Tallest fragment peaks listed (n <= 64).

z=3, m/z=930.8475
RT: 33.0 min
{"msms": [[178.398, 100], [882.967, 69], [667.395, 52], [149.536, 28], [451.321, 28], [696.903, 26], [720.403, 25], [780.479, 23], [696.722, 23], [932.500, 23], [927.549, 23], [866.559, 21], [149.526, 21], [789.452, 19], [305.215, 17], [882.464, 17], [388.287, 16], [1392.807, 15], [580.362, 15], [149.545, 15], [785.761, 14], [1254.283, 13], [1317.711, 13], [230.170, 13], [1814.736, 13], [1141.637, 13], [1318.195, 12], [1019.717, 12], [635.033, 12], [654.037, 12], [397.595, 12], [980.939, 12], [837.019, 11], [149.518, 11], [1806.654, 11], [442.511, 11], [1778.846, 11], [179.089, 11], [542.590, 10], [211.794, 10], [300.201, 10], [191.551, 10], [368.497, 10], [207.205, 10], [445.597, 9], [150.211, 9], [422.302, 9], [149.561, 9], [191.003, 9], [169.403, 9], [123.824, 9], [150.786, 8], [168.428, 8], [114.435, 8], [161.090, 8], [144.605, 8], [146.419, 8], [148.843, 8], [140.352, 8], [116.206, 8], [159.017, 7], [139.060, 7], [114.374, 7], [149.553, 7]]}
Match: [+304.2071]-EK[+304.2071]PLNSDQEDVFISEK[+304.2071]
Probability correct: 0.99
Other contenders: none close
Modifications: a TMTpro tag on the N-terminus, a TMTpro tag on K2 and a TMTpro tag on K16 | Chemical formula: C105[13C]21H203N23[15N]6O40 | Explained intensity: 32% | Protein's organism: Saccharomyces cerevisiae | Measured neutral mass: 2789.521 Da | Stretches of unproven order: E1-K2, P3-D7, Q8-E9
Marked peaks:
451.321 → y1 +K[+304.2071]
580.362 → y2 +E
667.395 → y3 +S
780.479 → y4 +I
927.549 → y5 +F
1141.637 → y7 +DV
866.559 → b2 +[+304.2071]-EK[+304.2071]
1392.807 → b7
696.903 → b7^2
882.967 → b10^2 +QED
932.500 → b11^2 +V
305.215 → cleaved tag

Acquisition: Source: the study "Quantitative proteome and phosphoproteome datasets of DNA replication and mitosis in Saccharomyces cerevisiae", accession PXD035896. This one is from Saccharomyces cerevisiae. The study profiles proteome and phosphoproteome changes during S-phase progression and mitotic arrest in budding yeast. Triplicate cultures were synchronized in G1 with alpha factor and released into fresh medium (harvested at 30 and 40 min, early and late S-phase) or into nocodazole (harvested at 90 min, mitotic arrest). Samples were multiplexed with TMT isobaric tags. The sample: strain: W303; material: cells; genotype: wild type; medium: YEPD (yeast extract, peptone, glucose); method: TMT isobaric labelling. Digestion was done with trypsin. The fragments were produced by HCD.